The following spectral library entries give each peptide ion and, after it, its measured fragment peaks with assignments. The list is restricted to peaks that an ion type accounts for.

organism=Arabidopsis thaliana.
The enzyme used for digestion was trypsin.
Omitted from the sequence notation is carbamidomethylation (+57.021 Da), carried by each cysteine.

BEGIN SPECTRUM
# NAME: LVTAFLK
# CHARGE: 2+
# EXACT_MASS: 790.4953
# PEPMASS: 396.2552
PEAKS
72.082[33] (imm(V)) / 84.081[8] (imm(K-NH3)) / 86.097[100] (imm(L/I)) / 120.081[15] (imm(F)) / 129.102[14] (y_1-H2O) / 130.087[4] (y_1-NH3) /
147.113[11] (y_1) / 173.092[5] (TA internal) / 183.114[1] (VT-H2O internal) / 185.165[65] (a_2) / 201.124[2] (VT internal) / 213.160[14] (b_2) /
242.187[3] (y_2-H2O) / 260.197[13] (y_2) / 320.161[23] (TAF internal) / 407.265[8] (y_3) / 433.244[2] (TAFL internal) / 478.303[5] (y_4) /
579.351[27] (y_5) / 678.420[4] (y_6)
END SPECTRUM
P(correct): 99%

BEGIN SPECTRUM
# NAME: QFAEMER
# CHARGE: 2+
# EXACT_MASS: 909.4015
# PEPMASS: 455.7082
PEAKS
84.045[21] (imm(E-H2O)) / 101.071[13] (a_1) / 102.055[19] (imm(E)) / 104.053[8] (imm(M)) / 112.087[7] (imm(R-NH3)) / 120.081[63] (imm(F)) /
158.093[5] (y_1-NH3) / 173.092[9] (AE-CO internal) / 175.119[61] (y_1) / 201.087[23] (AE internal) / 248.139[24] (a_2) / 258.124[20] (b_2-H2O) /
259.106[13] (b_2-NH3) / 286.151[8] (y_2-H2O) / 287.135[7] (y_2-NH3) / 304.161[19] (y_2) / 329.161[7] (b_3-H2O) / 330.145[11] (b_3-NH3) /
435.201[61] (y_3) / 446.703[100] (p-H2O^2) / 458.205[7] (b_4-H2O) / 459.190[5] (b_4-NH3) / 546.234[12] (y_4-H2O) / 564.244[40] (y_4) /
635.281[75] (y_5) / 782.343[5] (y_6)
END SPECTRUM
P(correct): 99%

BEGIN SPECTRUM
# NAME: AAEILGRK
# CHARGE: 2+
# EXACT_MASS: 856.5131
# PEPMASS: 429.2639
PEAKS
84.045[23] (imm(E-H2O)) / 84.081[23] (imm(K-NH3)) / 86.097[100] (imm(L/I)) / 102.055[8] (imm(E)) / 112.088[5] (imm(R-NH3)) / 129.102[24] (y_1-H2O) /
130.086[7] (y_1-NH3) / 147.113[9] (y_1) / 244.130[5] (a_3) / 254.113[7] (b_3-H2O) / 272.124[28] (b_3) / 303.215[4] (y_2) /
357.212[5] (a_4) / 360.235[40] (y_3) / 367.198[7] (b_4-H2O) / 385.209[5] (b_4) / 420.260[10] (p-H2O^2) / 473.320[55] (y_4) /
586.404[16] (y_5)
END SPECTRUM
P(correct): 99%

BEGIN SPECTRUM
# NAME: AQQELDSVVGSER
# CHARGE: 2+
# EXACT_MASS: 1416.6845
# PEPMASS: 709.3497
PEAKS
101.071[51] (imm(Q)) / 102.055[16] (imm(E)) / 175.119[59] (y_1) / 183.076[47] (b_2-NH3) / 200.103[75] (b_2) / 328.159[32] (b_3) /
448.213[65] (y_4) / 457.204[16] (b_4) / 547.282[66] (y_5) / 646.348[22] (y_6) / 733.376[46] (y_7) / 848.410[100] (y_8) /
961.496[81] (y_9) / 1090.534[72] (y_10) / 1201.553[26] (y_11-NH3) / 1218.599[51] (y_11)
END SPECTRUM
P(correct): 99%

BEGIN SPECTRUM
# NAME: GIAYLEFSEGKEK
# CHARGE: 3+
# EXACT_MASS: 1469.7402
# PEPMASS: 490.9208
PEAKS
102.055[4] (imm(E)) / 120.081[23] (imm(F)) / 129.102[16] (y_1-H2O) / 130.086[6] (y_1-NH3) / 136.075[39] (imm(Y)) / 143.118[100] (a_2) /
147.112[9] (y_1) / 171.112[24] (b_2) / 207.112[34] (AY-CO internal) / 215.139[10] (LE-CO internal) / 235.107[30] (AY internal) / 242.149[5] (b_3) /
243.132[9] (LE internal) / 249.159[12] (YL-CO internal) / 258.143[4] (y_2-H2O) / 276.153[3] (y_2) / 277.154[6] (YL internal) / 348.190[6] (IAY internal) /
404.248[4] (y_3) / 461.272[9] (y_4) / 468.224[5] (y_8-H2O^2) / 477.231[4] (y_8^2) / 533.771[10] (y_9^2) / 590.311[5] (y_5) /
615.305[7] (y_10^2) / 650.822[9] (y_11^2) / 677.342[15] (y_6) / 824.413[26] (y_7) / 935.452[7] (y_8-H2O) / 953.457[25] (y_8) /
1066.546[17] (y_9)
END SPECTRUM
P(correct): 99%